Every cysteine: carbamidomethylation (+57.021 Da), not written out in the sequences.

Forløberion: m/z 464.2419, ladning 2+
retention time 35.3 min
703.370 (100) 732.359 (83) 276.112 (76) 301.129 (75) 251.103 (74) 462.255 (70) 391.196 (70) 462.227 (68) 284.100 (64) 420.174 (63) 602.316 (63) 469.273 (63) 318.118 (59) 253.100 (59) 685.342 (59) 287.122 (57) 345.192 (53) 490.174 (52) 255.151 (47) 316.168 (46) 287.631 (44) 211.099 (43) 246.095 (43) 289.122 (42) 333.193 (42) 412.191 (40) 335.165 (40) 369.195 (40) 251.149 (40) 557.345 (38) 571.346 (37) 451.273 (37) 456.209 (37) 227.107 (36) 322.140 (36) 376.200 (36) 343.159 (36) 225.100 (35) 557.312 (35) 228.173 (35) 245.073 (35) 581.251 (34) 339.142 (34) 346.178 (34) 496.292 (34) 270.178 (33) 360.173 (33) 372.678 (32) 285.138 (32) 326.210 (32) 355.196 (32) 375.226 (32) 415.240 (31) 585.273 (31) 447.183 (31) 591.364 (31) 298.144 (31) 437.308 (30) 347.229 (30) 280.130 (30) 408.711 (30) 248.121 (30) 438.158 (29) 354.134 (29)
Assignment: no reliable match
Measured neutral mass: 926.469 Da

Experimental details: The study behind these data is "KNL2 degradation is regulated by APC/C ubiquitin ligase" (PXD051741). In terms of species, the sample is from Arabidopsis thaliana. Sample conditions: extract: IgG bead affinity purification, in-gel tryptic digest. Protease used: trypsin. The mass spectrometer used for acquisition was maXis.